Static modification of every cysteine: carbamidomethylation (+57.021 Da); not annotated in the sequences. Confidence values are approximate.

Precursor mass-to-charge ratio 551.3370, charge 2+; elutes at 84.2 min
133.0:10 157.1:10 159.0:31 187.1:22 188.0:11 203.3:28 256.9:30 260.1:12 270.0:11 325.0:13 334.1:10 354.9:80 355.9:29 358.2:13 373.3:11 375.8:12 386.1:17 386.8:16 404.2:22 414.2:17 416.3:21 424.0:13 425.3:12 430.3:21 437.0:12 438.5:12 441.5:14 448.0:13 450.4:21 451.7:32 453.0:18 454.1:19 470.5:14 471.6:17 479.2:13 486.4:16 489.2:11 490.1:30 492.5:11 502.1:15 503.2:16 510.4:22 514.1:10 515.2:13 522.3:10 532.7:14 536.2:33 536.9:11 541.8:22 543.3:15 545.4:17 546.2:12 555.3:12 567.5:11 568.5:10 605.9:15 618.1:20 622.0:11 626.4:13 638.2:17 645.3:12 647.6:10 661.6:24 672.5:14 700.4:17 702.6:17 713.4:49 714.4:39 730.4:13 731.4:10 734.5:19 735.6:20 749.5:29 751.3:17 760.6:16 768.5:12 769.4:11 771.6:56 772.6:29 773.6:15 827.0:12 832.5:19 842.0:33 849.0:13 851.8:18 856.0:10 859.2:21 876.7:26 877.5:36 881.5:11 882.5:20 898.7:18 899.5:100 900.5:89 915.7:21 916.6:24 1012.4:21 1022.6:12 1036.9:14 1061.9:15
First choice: SVFKPIVQIA, very high, 99%
Chemical formula: C53H88N12O13
Calculated mass: 1100.6594 Da
Mass error: +0.1 ppm
Share of listed intensity explained: 18%
Cleavages seen: 6 of 9
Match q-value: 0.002
Taxon: Homo sapiens
Neutral mass: 1100.659 Da
Cleavage: one end was not made by the enzyme
Order not fixed by the main ion series: S1-V2, K4-P5, I9-A10
Peak annotations: b(8) at 899.5; b(7) at 771.6; a(2) at 159.0; b(7) iso1 at 772.6; y(2) at 203.3; b(2) at 187.1; y(4) at 430.3; y(8) at 915.7; y(5) at 543.3; b(6) at 672.5; y(7) at 768.5; b(8)-H2O at 881.5; b(3) at 334.1

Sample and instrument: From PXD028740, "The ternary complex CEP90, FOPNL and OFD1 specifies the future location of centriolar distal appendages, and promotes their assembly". Sample species: Homo sapiens. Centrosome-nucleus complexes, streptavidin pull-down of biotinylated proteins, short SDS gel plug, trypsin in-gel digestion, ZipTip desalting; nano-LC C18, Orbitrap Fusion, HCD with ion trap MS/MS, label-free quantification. Sample conditions: strain: HEK293 Flp-In T-REx; material: centrosome-nucleus complexes; extract: streptavidin pull-down (BioID). The protease here was trypsin. The spectra come from Orbitrap Fusion, and fragmentation was by CID. Expect fragment mass errors of up to 0.5 m/z.